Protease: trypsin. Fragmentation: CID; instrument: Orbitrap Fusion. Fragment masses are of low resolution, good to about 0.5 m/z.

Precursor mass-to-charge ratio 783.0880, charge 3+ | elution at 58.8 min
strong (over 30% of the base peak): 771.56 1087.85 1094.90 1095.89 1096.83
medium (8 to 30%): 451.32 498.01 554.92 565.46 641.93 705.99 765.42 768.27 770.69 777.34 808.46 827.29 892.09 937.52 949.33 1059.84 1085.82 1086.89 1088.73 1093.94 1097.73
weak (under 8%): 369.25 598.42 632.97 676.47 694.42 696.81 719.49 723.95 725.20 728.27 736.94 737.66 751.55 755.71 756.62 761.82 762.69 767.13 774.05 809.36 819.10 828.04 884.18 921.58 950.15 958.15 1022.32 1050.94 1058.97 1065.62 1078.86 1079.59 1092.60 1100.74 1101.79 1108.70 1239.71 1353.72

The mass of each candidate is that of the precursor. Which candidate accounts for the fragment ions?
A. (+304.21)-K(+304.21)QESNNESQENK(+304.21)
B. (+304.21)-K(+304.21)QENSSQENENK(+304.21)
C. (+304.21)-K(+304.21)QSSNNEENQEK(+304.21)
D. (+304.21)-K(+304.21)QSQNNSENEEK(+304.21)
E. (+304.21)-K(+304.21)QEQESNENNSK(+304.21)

Option B, (+304.21)-K(+304.21)QENSSQENENK(+304.21). Counting the matched b and y ions gives 12 for A, 20 for B, 5 for C, 6 for D and 7 for E.

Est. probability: 0.99
What each peak is:
mz,ion
369.25,b1++
451.32,y1
498.01,b3++
554.92,b4++
565.46,y2
598.42,b5++
641.93,b6++
676.47,y3-H2O
694.42,y3
705.99,b7++
737.66,b1
770.69,b8++
777.34,parent-H2O+++
808.46,y4
809.36,y4 iso1
827.29,b9++
892.09,b10++
937.52,y5
949.33,b11++
1065.62,y6
1108.70,b4
1239.71,y8
1353.72,y9